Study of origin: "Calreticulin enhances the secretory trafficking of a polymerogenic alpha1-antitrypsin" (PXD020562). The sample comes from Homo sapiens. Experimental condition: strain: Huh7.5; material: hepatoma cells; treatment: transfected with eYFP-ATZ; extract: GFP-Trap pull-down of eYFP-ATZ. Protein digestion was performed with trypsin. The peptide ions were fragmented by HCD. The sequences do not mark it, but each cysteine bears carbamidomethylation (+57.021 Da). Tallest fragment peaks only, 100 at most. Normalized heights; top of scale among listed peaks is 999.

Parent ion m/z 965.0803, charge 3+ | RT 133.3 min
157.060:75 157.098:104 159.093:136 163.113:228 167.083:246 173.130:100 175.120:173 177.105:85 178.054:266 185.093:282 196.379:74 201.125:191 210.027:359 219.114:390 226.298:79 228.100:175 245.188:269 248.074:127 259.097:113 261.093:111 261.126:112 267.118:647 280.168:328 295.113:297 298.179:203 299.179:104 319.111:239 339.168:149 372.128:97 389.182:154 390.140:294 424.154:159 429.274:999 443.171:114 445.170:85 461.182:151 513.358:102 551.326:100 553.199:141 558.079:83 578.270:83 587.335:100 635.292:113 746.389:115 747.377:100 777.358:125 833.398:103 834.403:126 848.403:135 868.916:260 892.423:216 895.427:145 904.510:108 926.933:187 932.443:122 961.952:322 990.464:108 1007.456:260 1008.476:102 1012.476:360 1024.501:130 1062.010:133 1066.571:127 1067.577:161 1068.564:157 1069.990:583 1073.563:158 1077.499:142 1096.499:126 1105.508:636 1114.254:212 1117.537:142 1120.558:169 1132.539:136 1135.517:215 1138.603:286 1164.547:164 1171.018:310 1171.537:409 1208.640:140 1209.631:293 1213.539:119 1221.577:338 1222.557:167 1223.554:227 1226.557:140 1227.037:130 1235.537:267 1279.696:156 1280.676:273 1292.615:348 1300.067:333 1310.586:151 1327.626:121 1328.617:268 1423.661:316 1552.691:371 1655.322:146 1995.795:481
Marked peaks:
175.12	y1 +R
635.29	y5
892.42	y7 +KE
1007.46	y8 +D
1221.58	y10 +TL
1292.62	y11 +A
1423.66	y12 +M
1552.69	y13 +E
833.40	y14++ +I
868.92	y15++ +A
961.95	y17++ +AD
1012.48	y18++ +T
1069.99	y19++ +D
1105.51	y20++ +A
1171.02	y21++ +M
1235.54	y22++ +E
1300.07	y23++ +E
295.11	b2 +YM
424.15	b3 +E
553.20	b4 +E
1096.50	y20-H2O++
1226.56	y22-H2O++
1227.04	y22-NH3++
267.12	a2
Assignment: YMEEMADTADAIEMATLDKEMAEER
ID confidence: confident
Modifications: none | Formula: C118H189N29O47S4 | Theoretical neutral mass: 2892.2173 Da | Mass error: +0.6 ppm | Cleavages seen: 17 of 24 | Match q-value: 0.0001 | Source protein: Dynactin subunit 1 (DCTN1, Q14203) | Species: Homo sapiens